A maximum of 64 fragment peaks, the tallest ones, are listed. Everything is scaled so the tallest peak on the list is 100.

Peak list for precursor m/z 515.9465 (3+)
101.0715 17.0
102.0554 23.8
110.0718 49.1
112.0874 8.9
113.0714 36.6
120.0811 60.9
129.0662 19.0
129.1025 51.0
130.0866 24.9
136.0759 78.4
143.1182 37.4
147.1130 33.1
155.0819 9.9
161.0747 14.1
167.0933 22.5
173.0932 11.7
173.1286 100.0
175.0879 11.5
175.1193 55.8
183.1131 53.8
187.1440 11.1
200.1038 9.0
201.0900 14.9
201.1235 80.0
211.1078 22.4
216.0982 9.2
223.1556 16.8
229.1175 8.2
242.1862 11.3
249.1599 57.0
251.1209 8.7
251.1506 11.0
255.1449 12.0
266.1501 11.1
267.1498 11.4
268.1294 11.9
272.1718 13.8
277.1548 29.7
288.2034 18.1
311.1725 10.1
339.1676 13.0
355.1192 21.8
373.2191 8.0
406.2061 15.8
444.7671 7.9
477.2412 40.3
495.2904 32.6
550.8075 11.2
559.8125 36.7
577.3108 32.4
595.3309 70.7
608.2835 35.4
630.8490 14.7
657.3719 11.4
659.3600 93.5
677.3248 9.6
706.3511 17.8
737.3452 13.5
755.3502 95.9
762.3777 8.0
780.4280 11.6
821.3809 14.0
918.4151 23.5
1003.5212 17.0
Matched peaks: a1+ (102.0554), R-NH3 immonium (112.0874), y1+ (175.1193), int GAA (200.1038), a2+ (201.1235), b2-H2O+ (211.1078), b2+ (229.1175), b3-H2O+ (268.1294), b4-H2O+ (339.1676), y7++ (444.7671), y8++ (495.2904), y9-H2O++ (550.8075), y9++ (559.8125), y10++ (595.3309), y11++ (630.8490), y5-NH3+ (657.3719), y12++ (659.3600)
Match: EVGAAETTLTELRR
Reliability: firm, 99%
Modifications: none | Formula: C64H112N20O24 | Calculated mass: 1544.8158 Da | Precursor error: +1.2 ppm | Explained intensity: 29% | Cleavages seen: 7 of 13 | Species: Homo sapiens | Neutral mass: 1544.818 Da | Order not shown by the fragments: E1-V2, T8-R13
Probable second peptide in the scan: IYFMAGSSR (2+, m/z 516.25): b2+ (277.1548), y4+ (406.2061), y5+ (477.2412), y6+ (608.2835), y7+ (755.3502), y8+ (918.4151)

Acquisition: Sample from Homo sapiens. Sample conditions: material: liver tissue; method: LC-MS/MS, Q Exactive HF. Ion dissociation was performed by HCD.